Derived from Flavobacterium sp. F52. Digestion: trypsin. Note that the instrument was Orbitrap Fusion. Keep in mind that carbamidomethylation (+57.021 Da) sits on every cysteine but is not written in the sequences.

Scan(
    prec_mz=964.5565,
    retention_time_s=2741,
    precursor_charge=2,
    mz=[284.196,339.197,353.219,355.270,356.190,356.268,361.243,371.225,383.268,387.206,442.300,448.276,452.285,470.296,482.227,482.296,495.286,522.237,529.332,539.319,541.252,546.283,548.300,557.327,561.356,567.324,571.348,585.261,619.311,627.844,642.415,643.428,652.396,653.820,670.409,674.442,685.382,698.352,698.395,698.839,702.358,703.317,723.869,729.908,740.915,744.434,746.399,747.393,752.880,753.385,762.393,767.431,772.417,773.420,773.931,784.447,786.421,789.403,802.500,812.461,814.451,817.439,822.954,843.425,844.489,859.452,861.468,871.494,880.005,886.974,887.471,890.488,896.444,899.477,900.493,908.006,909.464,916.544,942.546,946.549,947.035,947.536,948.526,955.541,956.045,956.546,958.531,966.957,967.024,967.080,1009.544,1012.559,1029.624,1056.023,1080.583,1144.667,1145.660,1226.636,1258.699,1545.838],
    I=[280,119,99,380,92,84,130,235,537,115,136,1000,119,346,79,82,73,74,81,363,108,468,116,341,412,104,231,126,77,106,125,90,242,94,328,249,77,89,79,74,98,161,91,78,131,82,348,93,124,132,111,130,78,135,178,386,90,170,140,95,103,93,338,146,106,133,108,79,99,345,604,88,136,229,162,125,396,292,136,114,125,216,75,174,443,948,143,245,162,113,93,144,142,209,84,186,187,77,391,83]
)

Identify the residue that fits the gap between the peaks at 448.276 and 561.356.
The gap is 113.080, which matches leucine or isoleucine (L/I), residue mass 113.084.

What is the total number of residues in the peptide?
Its length is 18 residues.

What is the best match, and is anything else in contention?
- IGIVSSLNDLNQIISTIK - 99%

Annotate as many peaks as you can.
- y3, 361.243
- y4, 448.276
- y5, 561.356
- y6, 674.442
- y7, 802.500
- y8, 916.544
- y9, 1029.624
- y10, 1144.667
- y11, 1258.699
- y13++, 729.908
- y14, 1545.838
- y14++, 773.420
- y15++, 822.954
- y17++, 908.006
- b3, 284.196
- b4, 383.268
- b5, 470.296
- b6, 557.327
- b7, 670.409
- b8, 784.447
- b9, 899.477
- b10, 1012.559
- y15-NH3++, 814.451
- b5-H2O, 452.285
- b6-H2O, 539.319
- b7-H2O, 652.396
- b8-NH3, 767.431
- a4, 355.270
- a5, 442.300
- a6, 529.332
- a7, 642.415
- p-H2O++, 955.541
- p-NH3++, 956.045
- int. LNQ, 356.190
- p-NH3++ isotope, 956.546

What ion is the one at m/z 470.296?
The ion at m/z 470.296 is b5, corresponding to the first 5 residues (IGIVS), charge 1+.

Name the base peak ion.
The peak at m/z 448.276 belongs to y4, i.e. the last 4 residues (STIK), charge 1+.

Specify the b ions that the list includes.
b3, b4, b5, b6, b7, b8, b9 and b10.

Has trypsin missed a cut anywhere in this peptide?
No.